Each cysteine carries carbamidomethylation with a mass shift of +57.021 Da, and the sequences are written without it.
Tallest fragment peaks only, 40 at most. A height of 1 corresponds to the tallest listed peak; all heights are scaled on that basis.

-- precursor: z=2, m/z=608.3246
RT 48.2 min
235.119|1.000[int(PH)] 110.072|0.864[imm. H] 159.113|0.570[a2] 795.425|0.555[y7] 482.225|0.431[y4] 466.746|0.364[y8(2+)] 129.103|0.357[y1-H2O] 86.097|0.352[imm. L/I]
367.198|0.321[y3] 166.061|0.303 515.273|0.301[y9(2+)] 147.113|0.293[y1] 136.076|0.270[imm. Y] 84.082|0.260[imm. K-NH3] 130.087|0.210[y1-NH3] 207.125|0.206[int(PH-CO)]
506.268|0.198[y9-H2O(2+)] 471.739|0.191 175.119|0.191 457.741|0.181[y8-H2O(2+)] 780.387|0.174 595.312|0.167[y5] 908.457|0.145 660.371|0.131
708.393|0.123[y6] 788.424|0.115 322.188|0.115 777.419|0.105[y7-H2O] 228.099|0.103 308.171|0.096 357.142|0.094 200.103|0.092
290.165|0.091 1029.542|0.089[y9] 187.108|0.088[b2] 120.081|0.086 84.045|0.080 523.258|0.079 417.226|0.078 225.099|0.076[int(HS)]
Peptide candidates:
* SVPHSIIN(deam)GYK	0.99
Intensity explained: 77%

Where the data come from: The analysed material came from Homo sapiens. Recorded for this sample: material: colon mucosa biopsy (sigmoid); clinical group: ulcerative colitis (non-inflamed tissue); method: nanoLC C18, Q Exactive Plus, positive DDA, label-free. How were the ions fragmented? By HCD.